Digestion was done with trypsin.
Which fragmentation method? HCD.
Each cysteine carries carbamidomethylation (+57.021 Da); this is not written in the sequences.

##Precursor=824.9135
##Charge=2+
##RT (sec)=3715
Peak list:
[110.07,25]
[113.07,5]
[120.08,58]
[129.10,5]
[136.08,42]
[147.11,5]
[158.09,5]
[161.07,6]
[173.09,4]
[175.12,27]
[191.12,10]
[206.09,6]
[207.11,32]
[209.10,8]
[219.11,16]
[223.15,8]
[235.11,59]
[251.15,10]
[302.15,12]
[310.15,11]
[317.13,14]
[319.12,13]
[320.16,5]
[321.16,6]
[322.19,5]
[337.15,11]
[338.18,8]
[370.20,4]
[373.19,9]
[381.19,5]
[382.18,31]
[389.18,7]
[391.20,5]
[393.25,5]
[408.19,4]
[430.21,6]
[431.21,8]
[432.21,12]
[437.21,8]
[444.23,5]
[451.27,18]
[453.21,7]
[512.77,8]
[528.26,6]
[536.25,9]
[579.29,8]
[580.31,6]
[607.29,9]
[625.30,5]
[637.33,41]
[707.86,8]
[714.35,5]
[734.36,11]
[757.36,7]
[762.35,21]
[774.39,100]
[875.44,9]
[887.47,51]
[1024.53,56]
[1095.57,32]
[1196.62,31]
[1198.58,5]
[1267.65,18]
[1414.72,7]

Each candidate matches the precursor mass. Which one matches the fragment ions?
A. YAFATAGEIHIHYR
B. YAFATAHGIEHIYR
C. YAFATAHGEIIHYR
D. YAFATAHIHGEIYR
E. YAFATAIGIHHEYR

D
Matches among the b and y ions: 13 for A, 17 for B, 15 for C, 20 for D and 13 for E.

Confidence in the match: 99%
Ions assigned: H immonium 110.07, F immonium 120.08, Y immonium 136.08, y1-NH3 158.09, internal AT 173.09, y1 175.12, internal AF-CO 191.12, a2 207.11, internal AH 209.10, internal AF 219.11, internal HI-CO 223.15, b2 235.11, internal HI 251.15, internal FAT-H2O 302.15, internal TAH 310.15, internal FAT 320.16, y2-NH3 321.16, internal AHI 322.19, y2 338.18, internal ATAH 381.19, b3 382.18, internal AFAT 391.20, internal IHGE 437.21, y3 451.27, b4 453.21, y8++ 512.77, b5-H2O 536.25, y4 580.31, b6-H2O 607.29, b6 625.30, y5 637.33, y12++ 707.86, a7 734.36, y6-NH3 757.36, b7 762.35, y6 774.39, b8 875.44, y7 887.47, y8 1024.53, y9 1095.57, y10 1196.62, y11 1267.65, y12 1414.72